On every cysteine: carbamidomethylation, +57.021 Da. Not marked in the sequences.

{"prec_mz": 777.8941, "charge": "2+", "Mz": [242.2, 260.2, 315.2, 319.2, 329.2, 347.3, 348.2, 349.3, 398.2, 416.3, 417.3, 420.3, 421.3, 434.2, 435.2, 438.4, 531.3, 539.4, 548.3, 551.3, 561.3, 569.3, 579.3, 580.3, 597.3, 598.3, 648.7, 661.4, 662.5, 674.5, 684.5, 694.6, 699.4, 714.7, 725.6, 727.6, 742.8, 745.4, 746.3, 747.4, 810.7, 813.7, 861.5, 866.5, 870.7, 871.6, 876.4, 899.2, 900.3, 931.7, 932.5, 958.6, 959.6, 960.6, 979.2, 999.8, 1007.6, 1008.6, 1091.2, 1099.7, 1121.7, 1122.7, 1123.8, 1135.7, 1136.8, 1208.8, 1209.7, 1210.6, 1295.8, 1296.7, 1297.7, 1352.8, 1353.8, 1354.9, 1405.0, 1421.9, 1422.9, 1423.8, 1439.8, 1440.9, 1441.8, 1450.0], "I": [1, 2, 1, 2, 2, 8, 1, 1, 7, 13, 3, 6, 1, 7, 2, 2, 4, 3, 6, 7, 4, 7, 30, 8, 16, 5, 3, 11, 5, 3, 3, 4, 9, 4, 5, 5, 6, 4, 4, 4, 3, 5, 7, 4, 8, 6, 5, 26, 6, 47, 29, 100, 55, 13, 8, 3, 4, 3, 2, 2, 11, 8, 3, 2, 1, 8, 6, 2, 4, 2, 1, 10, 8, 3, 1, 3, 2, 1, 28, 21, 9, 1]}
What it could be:
#1 [Formyl]-M[Oxidation]GSDLKQGFISSLK 35%
#2 anything else 65%
Interpreted peaks:
- 416.3: y4-H2O
- 1121.7: b10
- 347.3: y3
- 1208.8: b11
- 1122.7: b10 M+1
- 434.2: y4
- 548.3: b5
- 1209.7: b11 M+1
- 1007.6: y9
- 1295.8: b12
- 694.6: y6
- 260.2: y2
- 1296.7: b12 M+1

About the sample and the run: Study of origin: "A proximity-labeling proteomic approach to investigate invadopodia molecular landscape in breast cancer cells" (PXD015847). Source organism: Homo sapiens. Recorded for this sample: strain: MDA-MB-231; material: cells; extract: avidin pulldown of biotinylated proteins. The digestion used trypsin. Spectrometer: LTQ Orbitrap Velos. Expect fragment mass errors of up to 0.5 m/z.